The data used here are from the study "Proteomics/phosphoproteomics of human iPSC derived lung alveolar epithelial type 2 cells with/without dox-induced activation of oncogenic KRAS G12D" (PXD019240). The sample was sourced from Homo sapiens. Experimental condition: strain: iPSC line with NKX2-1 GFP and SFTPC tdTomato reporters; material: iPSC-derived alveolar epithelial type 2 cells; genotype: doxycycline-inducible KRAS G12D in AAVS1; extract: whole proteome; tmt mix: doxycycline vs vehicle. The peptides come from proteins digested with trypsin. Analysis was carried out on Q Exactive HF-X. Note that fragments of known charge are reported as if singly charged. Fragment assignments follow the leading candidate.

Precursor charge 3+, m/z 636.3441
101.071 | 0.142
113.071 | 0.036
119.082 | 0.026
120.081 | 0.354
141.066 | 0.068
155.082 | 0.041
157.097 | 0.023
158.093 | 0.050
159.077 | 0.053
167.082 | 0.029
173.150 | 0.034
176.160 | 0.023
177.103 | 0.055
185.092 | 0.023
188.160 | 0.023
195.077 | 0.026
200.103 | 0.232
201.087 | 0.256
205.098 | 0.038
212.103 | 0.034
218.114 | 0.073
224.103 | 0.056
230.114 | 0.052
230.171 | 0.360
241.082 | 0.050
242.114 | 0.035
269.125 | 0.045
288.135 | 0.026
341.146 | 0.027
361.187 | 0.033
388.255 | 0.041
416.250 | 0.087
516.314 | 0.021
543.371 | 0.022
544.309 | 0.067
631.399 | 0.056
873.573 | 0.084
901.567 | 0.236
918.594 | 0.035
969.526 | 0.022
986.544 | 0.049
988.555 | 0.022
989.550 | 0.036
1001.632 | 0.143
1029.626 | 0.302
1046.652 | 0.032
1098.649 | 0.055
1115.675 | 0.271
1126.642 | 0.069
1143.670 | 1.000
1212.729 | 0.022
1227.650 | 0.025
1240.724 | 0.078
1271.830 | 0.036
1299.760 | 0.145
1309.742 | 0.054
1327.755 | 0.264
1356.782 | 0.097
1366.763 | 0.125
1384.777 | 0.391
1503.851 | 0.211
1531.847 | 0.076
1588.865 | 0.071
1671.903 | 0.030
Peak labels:
* 218.114 = y2
* 416.250 = b1
* 544.309 = b2
* 901.567 = b3
* 1029.626 = b4
* 1143.670 = b5
* 1240.724 = b6
* 1327.755 = b7
* 1384.777 = b8
* 1531.847 = b9
* 1588.865 = b10
* 200.103 = y2-H2O
* 201.087 = y2-NH3
* 1126.642 = b5-NH3
* 1309.742 = b7-H2O
* 1366.763 = b8-H2O
* 1671.903 = b11-H2O
* 388.255 = a1
* 516.314 = a2
* 873.573 = a3
* 1001.632 = a4
* 1115.675 = a5
* 1212.729 = a6
* 1299.760 = a7
* 1356.782 = a8
* 1503.851 = a9
* 141.066 = int GT-H2O
* 157.097 = int PS-CO
* 159.077 = int GT
* 167.082 = int PS-H2O
* 177.103 = int GF-CO
* 185.092 = int PS
* 205.098 = int GF
* 212.103 = int NP
* 224.103 = int PSG-H2O
* 230.114 = int TQ
* 242.114 = int PSG
* 101.071 = immonium Q
* 120.081 = immonium F
* 230.171 = whole tag
Peptide: [TMT6plex]-WQK[TMT6plex]QNPSGFGTQA
Assignment confidence: 99%
Molecular formula: C80[13C]8H133N21[15N]2O24
Calculated monoisotopic mass: 1906.0103 Da
Bond coverage: 11 of 12
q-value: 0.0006
Protein: UDP-glucose 4-epimerase (GALE, Q14376)
Position in protein: 336-348
Organism: Homo sapiens
Precursor neutral mass: 1906.010 Da
Residues the ladder does not order: Q12-A13